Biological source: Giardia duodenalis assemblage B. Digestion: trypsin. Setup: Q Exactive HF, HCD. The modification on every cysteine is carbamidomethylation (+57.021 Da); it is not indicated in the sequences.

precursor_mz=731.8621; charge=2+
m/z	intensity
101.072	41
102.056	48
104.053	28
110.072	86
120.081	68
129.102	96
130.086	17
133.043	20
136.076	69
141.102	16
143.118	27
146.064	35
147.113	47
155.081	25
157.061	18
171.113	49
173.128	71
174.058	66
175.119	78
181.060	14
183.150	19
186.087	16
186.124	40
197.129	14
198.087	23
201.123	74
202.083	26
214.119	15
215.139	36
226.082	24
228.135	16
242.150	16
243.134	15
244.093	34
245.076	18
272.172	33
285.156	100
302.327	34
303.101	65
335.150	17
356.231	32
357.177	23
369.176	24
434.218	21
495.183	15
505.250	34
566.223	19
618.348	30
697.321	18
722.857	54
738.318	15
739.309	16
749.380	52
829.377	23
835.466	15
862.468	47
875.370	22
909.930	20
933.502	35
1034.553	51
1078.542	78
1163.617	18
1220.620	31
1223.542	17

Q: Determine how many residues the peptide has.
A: 13 residues in total.

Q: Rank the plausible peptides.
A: QNGETALMIAVCR
Certainty: 0.99

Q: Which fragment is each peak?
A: 175.119 [y1]; 335.150 [y2]; 434.218 [y3]; 505.250 [y4]; 618.348 [y5]; 749.380 [y6]; 862.468 [y7]; 933.502 [y8]; 1034.553 [y9]; 1220.620 [y11]; 226.082 [b2-NH3]; 697.321 [b7-NH3]; 101.072 [a1]; 722.857 [precursor-H2O++]; 102.056 [imm. E]; 104.053 [imm. M]; 133.043 [imm. C(cam)]

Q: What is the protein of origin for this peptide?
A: Kinase/ NEK / Serine/threonine protein kinase (QR46_3561, A0A132NRV7), residues 946 to 958.

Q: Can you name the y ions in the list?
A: y1, y2, y3, y4, y5, y6, y7, y8, y9 and y11.

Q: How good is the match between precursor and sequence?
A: Referenced to the computed m/z of 731.8607, the error is +1.9 ppm.

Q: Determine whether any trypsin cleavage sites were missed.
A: No missed sites.